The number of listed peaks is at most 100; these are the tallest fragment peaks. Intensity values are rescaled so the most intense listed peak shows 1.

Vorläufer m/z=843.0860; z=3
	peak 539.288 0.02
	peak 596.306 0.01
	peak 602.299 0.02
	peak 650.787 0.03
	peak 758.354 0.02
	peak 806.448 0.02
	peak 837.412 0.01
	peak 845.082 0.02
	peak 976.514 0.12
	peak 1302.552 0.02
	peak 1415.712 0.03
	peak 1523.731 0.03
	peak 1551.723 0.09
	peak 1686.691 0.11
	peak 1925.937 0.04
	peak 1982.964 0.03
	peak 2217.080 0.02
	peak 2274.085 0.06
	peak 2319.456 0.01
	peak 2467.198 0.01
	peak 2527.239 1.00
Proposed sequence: GPVGPHGPP(+15.99)GKDGTSGHP(+15.99)GPIGP(+15.99)PGPR
Estimated confidence: 20%
Close rivals: GPVGPHGP(+15.99)PGKDGTSGHP(+15.99)GPIGPP(+15.99)GPR 20%
Precursor neutral mass: 2526.236 Da
Ions assigned under the best match:
| m/z | ion |
|---|---|
| 539.288 | y5 |
| 596.306 | y6 |
| 806.448 | y8 |
| 976.514 | y10 |
| 1415.712 | y15 |
| 1925.937 | y20 |
| 1982.964 | y21 |
| 2217.080 | y23 |
| 2274.085 | y24 |
| 602.299 | b7 |
| 1551.723 | b17 |
| 1523.731 | a17 |
| 837.412 | p-NH3+++ |
| 2527.239 | p |

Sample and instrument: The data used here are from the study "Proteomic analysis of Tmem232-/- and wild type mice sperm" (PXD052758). The sample comes from Mus musculus. Conditions of this sample: material: sperm from caudal epididymis; time: 8 weeks old; multiplexed genotypes: Tmem232 knockout and wild type. Digestion enzyme: trypsin. Which instrument? timsTOF Pro. The peak lists were processed by MaxQuant, which moves fragments of known charge to their 1+ m/z.